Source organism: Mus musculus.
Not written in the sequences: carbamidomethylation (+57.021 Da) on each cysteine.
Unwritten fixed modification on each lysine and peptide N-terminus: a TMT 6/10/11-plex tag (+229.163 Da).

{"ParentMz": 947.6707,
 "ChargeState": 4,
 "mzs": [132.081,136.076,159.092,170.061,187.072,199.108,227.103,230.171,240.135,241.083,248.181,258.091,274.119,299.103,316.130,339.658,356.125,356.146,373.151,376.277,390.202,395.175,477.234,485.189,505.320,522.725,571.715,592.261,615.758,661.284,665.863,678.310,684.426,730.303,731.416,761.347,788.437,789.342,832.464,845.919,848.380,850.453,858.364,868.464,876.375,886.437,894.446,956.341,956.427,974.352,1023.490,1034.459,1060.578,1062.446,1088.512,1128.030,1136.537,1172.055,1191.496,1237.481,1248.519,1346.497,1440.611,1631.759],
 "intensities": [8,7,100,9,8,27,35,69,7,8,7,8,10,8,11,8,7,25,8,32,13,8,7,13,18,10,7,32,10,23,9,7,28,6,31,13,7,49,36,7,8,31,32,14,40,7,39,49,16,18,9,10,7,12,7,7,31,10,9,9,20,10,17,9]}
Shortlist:
1. CSDS[Phospho]QSWEGVAPEEEPCAENRLDTPEEK, probability 98%
Modifications: phosphorylation on S4 | Monoisotopic mass: 3786.6432 Da | Matched intensity: 72% | From protein: TP53-binding protein 1 (Tp53bp1, P70399) | Residues: 773-800 | Stretches of unproven order: S4-S6, W7-G9, P12-E13, C17-E19, N20-R21, L22-D23, P25-E26
Interpreted peaks:
- W immonium, 159.092
- int. EG, 187.072
- int. TP, 199.108
- int. PE, 227.103
- whole tag, 230.171
- int. PC, 258.091
- int. SW, 274.119
- int. WE, 316.130
- int. PEE, 356.146
- int. WEG, 373.151
- y1+, 376.277
- b1+, 390.202
- b2+, 477.234
- int. PEEE, 485.189
- y2+, 505.320
- b3+, 592.261
- b4-H3PO4+, 661.284
- y9++, 665.863
- y4+, 731.416
- b5-H3PO4+, 789.342
- y5+, 832.464
- y12++, 845.919
- b6-H3PO4+, 876.375
- y13++, 894.446
- b6-H2O+, 956.341
- b6+, 974.352
- y15++, 1023.490
- y7+, 1060.578
- b7-H3PO4+, 1062.446
- y17-NH3++, 1128.030
- y17++, 1136.537
- y18++, 1172.055
- b8-H3PO4+, 1191.496
- b9-H3PO4+, 1248.519
- b9+, 1346.497